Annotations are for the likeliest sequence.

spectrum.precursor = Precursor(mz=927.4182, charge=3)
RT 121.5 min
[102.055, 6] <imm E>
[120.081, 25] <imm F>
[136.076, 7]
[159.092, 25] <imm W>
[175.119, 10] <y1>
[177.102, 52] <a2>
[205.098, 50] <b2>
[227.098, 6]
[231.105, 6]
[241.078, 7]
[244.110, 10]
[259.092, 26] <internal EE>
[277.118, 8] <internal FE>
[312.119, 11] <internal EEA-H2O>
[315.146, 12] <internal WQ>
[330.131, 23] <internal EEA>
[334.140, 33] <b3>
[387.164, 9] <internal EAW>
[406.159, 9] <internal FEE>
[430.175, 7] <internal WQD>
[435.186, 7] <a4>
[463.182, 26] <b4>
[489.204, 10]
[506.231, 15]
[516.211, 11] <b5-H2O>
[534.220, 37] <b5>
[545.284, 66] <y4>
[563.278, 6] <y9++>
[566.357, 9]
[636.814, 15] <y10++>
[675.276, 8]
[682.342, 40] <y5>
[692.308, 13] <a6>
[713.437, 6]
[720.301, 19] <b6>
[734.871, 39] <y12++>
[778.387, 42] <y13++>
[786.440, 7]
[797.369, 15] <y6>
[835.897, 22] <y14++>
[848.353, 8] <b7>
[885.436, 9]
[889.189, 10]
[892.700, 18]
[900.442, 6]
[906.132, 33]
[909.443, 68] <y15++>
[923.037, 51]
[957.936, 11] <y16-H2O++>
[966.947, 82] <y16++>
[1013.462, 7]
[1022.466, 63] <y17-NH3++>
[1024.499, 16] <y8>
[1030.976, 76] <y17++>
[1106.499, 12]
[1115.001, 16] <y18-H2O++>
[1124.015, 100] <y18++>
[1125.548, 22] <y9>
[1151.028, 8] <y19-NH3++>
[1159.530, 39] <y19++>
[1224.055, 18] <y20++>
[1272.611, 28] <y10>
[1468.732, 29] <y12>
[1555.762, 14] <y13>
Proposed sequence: GFEEAWQDFDSPVFTNLDHPSWR - near certain
Modifications: none | Molecular formula: C128H170N32O39 | Calculated mass: 2779.2303 Da | Precursor mass error: +0.9 ppm | Cleavages seen: 17 of 22 | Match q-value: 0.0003

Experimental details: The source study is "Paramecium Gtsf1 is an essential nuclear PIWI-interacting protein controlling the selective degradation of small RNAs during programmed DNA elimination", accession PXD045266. The sample was sourced from Paramecium triaurelia. The sample: strain: 51; material: whole cells; time: about 1.5 h before onset of autogamy; extract: anti-FLAG immunoprecipitation. Digested with trypsin. Instrument of acquisition: LTQ Orbitrap Elite.